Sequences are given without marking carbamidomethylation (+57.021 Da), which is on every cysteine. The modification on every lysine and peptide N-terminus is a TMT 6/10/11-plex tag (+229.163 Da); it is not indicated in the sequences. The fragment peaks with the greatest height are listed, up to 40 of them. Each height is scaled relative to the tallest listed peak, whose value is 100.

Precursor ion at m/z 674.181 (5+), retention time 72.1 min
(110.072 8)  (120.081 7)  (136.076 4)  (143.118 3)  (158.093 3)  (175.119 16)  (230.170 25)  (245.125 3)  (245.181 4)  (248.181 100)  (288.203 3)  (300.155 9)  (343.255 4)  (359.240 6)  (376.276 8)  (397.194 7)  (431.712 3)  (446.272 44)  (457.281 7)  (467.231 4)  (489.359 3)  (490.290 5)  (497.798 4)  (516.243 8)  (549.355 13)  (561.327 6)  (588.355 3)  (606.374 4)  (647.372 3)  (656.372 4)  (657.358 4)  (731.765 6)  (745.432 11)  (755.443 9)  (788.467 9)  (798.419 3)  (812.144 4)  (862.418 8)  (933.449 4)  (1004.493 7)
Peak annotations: 175.12 is y1 | 359.24 is y3 | 497.80 is y6 2+ | 647.37 is y9 2+ | 745.43 is y11 2+ | 731.77 is y15 3+ | 755.44 is y16 3+ | 788.47 is y17 3+ | 812.14 is y18 3+ | 343.26 is b1 | 490.29 is b2 | 561.33 is b3 | 862.42 is b6 | 933.45 is b7 | 1004.49 is b8 | 158.09 is y1-NH3 | 798.42 is b6-CH4SO | 300.16 is int(ALD) | 120.08 is immonium F | 136.08 is immonium Y | 230.17 is tag ion
Hits:
1. IM(+15.99)AEGDAAVAAQKFPVALDKYDLAR, probability 0.99
Mods: oxidation on M2
Molecular formula: C143[13C]12H251N34[15N]3O43S
Monoisotopic mass: 3365.8626 Da
Share of listed intensity explained: 40%
Cleavages seen: 13 of 24
Observed mass: 3365.869 Da

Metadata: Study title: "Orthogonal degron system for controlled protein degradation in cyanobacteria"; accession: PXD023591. The sample was sourced from Synechococcus elongatus PCC 7942 = FACHB-805. Sample details: strain: PCC 7942; method: TMT labelling, nanoLC-MS/MS Q Exactive HF-X, HCD DDA; mixed conditions: uninduced, 2 h induced, 4 h induced degron system (3 replicates each). Proteins were cut into peptides with trypsin.